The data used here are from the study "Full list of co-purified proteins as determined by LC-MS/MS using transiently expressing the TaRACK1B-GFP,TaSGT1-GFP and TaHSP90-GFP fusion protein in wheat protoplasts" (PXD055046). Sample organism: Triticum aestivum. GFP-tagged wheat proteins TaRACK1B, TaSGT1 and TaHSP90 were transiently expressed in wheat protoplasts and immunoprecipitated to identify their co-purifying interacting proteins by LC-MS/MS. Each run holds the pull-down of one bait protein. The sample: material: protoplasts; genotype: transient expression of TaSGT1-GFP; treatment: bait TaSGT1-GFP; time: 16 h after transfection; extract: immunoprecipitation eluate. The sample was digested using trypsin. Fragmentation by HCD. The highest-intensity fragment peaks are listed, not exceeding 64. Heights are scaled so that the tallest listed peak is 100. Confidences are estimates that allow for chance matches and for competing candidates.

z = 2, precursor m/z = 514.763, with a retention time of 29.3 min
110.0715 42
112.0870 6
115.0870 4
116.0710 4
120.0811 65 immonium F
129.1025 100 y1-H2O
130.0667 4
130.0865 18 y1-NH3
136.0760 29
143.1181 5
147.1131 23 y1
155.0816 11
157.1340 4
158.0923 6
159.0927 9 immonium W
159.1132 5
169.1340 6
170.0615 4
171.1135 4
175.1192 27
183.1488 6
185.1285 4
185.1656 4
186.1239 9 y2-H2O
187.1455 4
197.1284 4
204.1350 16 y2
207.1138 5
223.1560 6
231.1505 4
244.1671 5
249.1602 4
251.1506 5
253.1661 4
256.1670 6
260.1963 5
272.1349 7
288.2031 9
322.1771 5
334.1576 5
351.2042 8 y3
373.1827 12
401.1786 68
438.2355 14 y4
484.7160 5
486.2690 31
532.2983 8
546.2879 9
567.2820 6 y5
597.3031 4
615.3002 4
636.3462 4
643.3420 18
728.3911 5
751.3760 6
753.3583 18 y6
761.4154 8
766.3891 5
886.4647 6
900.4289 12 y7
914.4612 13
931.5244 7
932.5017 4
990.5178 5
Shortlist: {"KFWESFGK": "99%"}
Intensity explained: 39%
Bond coverage: 7 of 7
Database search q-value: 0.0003
Measured neutral mass: 1027.511 Da